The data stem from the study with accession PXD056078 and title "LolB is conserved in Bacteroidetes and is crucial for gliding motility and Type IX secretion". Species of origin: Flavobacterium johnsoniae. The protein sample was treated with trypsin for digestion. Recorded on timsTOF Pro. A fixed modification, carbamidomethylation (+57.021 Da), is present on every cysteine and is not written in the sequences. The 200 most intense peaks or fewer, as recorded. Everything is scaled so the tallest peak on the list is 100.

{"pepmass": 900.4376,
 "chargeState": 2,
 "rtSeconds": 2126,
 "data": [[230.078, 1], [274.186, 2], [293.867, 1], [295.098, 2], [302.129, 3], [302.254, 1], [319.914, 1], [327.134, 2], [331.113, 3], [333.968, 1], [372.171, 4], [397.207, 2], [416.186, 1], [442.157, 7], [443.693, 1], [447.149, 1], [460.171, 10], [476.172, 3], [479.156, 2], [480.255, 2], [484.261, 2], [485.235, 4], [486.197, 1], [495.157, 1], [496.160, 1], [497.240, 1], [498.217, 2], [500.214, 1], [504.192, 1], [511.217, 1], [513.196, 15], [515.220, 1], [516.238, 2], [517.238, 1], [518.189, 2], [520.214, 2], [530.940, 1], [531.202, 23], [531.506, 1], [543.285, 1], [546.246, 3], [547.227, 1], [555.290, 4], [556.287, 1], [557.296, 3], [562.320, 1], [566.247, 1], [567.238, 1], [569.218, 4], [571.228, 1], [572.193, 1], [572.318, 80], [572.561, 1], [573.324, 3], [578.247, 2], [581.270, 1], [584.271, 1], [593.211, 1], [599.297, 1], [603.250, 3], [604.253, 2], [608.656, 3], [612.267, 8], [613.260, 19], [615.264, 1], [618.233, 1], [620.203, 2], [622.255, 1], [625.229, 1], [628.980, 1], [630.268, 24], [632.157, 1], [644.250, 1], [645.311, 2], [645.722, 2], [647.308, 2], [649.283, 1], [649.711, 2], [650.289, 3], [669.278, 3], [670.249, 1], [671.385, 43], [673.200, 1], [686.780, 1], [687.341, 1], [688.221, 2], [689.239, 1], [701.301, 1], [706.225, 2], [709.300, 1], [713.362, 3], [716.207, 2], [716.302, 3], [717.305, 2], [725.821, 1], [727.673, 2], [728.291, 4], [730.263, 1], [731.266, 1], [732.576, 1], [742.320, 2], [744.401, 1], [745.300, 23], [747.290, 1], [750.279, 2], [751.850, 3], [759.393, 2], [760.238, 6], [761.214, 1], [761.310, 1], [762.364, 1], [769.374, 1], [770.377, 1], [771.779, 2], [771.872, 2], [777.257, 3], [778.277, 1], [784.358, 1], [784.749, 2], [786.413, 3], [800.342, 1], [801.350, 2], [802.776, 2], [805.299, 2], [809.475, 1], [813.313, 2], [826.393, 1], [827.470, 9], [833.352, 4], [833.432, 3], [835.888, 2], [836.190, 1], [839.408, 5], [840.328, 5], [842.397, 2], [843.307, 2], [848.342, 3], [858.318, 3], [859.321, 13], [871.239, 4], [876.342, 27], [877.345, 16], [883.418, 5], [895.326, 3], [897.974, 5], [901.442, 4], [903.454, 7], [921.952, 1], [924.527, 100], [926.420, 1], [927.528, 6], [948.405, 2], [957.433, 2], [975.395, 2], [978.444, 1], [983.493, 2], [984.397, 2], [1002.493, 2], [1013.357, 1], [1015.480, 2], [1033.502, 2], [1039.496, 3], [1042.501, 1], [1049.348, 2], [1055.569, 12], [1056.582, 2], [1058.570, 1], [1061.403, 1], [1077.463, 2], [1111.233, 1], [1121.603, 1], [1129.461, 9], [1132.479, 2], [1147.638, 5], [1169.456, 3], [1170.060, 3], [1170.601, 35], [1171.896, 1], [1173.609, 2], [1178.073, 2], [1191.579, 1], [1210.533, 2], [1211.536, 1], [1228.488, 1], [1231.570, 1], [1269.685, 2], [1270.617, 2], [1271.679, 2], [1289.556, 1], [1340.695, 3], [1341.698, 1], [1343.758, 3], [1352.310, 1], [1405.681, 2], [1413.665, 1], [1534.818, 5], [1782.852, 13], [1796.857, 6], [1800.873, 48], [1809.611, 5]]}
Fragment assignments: 274.19 -> y2 +VR | 572.32 -> y5 +PSN | 671.39 -> y6 +V | 827.47 -> y8 +GV | 924.53 -> y9 +P | 1055.57 -> y10 +M | 1170.60 -> y11 +D | 1269.69 -> y12 +V | 1340.70 -> y13 +A | 230.08 -> b2 +DN | 460.17 -> b4 +TE | 531.20 -> b5 +A | 630.27 -> b6 +V | 745.30 -> b7 +D | 876.34 -> b8 +M | 1129.46 -> b11 +PGV | 555.29 -> y5-NH3 | 809.48 -> y8-H2O | 442.16 -> b4-H2O | 513.20 -> b5-H2O | 612.27 -> b6-H2O | 858.32 -> b8-H2O | 859.32 -> b8-NH3 | 1210.53 -> b12-H2O | 717.31 -> a7 | 848.34 -> a8 | 573.32 -> y5 isotope | 877.35 -> b8 isotope | 1211.54 -> b12-H2O isotope | 1341.70 -> y13 isotope
Interpretation: DNTEAVDMPGVVPSNVR, probability 99%
PTMs: none; Molecular formula: C74H122N22O28S; Calculated monoisotopic mass: 1798.8520 Da; Taxon: Flavobacterium johnsoniae; Precursor neutral mass: 1798.861 Da; Residues the ladder does not order: D1-N2, T3-E4, G10-V11, P13-N15, V16-R17